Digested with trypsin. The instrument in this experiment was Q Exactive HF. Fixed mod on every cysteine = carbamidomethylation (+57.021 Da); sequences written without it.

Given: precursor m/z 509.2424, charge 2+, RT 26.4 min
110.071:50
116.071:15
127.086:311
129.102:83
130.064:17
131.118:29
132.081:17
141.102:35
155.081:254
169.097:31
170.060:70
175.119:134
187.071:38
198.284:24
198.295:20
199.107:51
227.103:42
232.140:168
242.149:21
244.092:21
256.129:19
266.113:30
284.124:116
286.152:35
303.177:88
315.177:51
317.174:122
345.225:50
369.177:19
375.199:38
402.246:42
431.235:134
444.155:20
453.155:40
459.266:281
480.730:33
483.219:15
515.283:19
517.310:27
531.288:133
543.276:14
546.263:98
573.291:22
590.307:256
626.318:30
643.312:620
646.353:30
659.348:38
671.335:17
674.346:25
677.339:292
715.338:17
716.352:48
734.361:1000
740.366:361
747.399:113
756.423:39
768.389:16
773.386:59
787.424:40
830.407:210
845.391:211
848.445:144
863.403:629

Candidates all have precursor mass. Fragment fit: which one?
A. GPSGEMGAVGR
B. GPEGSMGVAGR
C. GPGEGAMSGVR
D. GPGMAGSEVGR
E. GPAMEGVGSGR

B
b and y ions with a match: 8 for A, 12 for B, 5 for C, 5 for D and 5 for E.

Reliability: very high
Marked peaks: 127.086 (a2) | 155.081 (b2) | 175.119 (y1) | 187.071 (internal-EG) | 199.107 (internal-PE-CO) | 227.103 (internal-PE) | 232.140 (y2) | 256.129 (a3) | 266.113 (b3-H2O) | 284.124 (b3) | 286.152 (y3-NH3) | 303.177 (y3) | 402.246 (y4) | 459.266 (y5) | 480.730 (y10++) | 590.307 (y6) | 677.339 (y7) | 716.352 (y8-H2O) | 734.361 (y8) | 845.391 (y9-H2O) | 863.403 (y9)